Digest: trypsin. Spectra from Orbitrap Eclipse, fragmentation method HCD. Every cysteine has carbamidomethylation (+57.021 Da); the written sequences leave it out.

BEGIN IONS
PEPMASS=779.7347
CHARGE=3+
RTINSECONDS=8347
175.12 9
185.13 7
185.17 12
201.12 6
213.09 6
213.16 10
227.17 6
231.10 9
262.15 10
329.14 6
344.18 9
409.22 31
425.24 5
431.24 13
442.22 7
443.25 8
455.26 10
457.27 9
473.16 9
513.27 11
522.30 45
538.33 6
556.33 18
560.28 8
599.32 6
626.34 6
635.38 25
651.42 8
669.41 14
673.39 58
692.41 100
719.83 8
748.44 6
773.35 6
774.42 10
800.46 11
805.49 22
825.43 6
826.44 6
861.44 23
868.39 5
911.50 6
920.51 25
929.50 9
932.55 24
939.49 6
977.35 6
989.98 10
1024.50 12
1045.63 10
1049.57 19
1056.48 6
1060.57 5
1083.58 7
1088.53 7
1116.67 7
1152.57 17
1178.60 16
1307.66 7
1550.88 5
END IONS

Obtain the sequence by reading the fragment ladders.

A neutral mass of 2336.182 Da follows from the precursor at m/z 779.7347 with charge 3+.

y ladder, read from the C-terminal end, beginning with water plus a proton (19.018):
y1 175.12: +156.10 = R
y2 262.15: +87.03 = S
y3 409.22: +147.07 = F
y4 522.30: +113.08 = L/I
y5 635.38: +113.08 = L/I
y6 692.41: +57.03 = G
y7 805.49: +113.08 = L/I
y8 920.51: +115.02 = D
y9 1049.57: +129.06 = E
y10 1178.60: +129.03 = E
y11 1307.66: +129.06 = E
Subtracting the last y ion from MH+: 1029.53 = a gap that this step does not resolve

The b-ion series, read from the N-terminus, with a start of 1.007 (one proton):
b2 213.16: +212.15 = tentatively L/I + V, order unknown
b4 443.25: +230.09 = tentatively E + T, or M + V, order unknown
b5 556.33: +113.08 = L/I
b6 669.41: +113.08 = L/I
b7 800.46: +131.05 = M
b8 929.50: +129.04 = E

Given the precursor mass, the b ion at 929.50 and the y ion at 1307.66 break bonds that are 101.04 apart: T

The steps fix <gap 212.15><gap 230.09>LLMETEEEDLGLLFSR, where a mass stands for residues that they leave open. L is written for L/I.

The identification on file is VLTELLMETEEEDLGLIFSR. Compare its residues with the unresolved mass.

212.15: VL, 212.152 by calculation
230.09: TE, 230.090 by calculation
Total: 2336.182 Da calculated, 2336.182 Da from the precursor.

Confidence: 99%
Matched peaks:
y1+ 175.12
y2+ 262.15
y3+ 409.22
y4+ 522.30
y5+ 635.38
y6+ 692.41
y7+ 805.49
y8+ 920.51
y9+ 1049.57
y10+ 1178.60
y11+ 1307.66
b2+ 213.16
b4+ 443.25
b5+ 556.33
b6+ 669.41
b7+ 800.46
b8+ 929.50
b4-H2O+ 425.24
b5-H2O+ 538.33
a2+ 185.17
int. TE-H2O 213.09
int. LL 227.17
int. TE 231.10
int. LTE 344.18
int. LTEL 457.27
Apparently also in the isolation window: LAIQEALSMMVGAYSTLEGAQR (3+), giving b2+ 185.13, y4+ 431.24, y5+ 560.28, y8+ 861.44, y9+ 1024.50, y11+ 1152.57